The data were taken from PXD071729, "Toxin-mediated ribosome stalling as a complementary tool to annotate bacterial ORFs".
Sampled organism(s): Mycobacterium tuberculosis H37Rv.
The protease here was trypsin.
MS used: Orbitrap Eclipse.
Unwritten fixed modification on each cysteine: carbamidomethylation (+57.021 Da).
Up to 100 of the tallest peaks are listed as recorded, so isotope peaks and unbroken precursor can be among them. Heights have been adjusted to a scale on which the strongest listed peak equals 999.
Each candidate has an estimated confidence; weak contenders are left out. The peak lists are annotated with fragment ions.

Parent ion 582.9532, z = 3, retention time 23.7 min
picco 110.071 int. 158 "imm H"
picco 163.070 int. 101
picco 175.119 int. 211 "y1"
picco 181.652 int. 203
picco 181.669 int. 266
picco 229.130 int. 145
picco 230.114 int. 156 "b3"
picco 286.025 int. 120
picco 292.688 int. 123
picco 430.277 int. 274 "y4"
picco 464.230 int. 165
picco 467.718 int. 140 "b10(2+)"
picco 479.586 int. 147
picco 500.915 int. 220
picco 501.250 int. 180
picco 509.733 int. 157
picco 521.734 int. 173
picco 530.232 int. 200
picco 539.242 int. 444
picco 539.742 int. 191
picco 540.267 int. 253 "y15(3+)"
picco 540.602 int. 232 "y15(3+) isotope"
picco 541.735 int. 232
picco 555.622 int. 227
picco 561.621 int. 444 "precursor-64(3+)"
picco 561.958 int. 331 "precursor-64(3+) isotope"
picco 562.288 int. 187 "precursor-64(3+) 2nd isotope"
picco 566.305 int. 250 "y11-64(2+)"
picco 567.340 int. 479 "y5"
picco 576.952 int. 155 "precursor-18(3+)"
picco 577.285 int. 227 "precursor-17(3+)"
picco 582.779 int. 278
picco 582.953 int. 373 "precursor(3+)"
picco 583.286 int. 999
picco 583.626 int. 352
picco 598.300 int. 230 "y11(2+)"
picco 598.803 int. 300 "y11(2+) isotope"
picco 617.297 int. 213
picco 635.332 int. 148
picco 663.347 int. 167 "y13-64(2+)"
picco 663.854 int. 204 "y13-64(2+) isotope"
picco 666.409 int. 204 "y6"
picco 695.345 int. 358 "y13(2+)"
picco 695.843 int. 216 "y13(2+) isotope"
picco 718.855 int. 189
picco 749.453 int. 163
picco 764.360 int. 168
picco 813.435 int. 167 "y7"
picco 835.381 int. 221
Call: GATQGHSGTHM[+15.9949]VHAALR [0.99]
Precursor mass error: -0.1 ppm
Share of listed intensity explained: 49%
Cleavages seen: 9 of 16
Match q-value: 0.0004
Taxon: Mycobacterium tuberculosis